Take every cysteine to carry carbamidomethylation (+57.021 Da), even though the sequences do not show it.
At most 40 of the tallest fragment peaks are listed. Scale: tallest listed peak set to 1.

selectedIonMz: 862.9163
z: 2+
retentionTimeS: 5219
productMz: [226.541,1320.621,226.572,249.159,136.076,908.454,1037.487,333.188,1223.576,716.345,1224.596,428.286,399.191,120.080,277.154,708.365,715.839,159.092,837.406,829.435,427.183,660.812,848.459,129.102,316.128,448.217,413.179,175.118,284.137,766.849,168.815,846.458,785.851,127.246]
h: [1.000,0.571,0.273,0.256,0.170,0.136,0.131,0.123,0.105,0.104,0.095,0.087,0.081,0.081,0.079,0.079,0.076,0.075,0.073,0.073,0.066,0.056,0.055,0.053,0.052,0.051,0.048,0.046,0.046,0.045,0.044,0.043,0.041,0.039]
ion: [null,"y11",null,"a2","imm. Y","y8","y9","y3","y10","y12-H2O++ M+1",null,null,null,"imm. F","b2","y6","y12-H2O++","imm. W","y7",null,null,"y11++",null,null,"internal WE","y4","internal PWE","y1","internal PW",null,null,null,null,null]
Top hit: YLQPWEAEFLDSAR
P(correct): 99%
Modifications: none | Chemical formula: C80H113N19O24 | Calculated mass: 1723.8206 Da | Precursor error: -1.5 ppm | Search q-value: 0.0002 | Neutral mass: 1723.818 Da

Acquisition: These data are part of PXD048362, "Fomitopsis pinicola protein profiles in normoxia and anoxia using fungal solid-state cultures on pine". The sample was obtained from Fomitopsis pinicola. Peptides were generated by digestion with trypsin. Run on Orbitrap Exploris 480.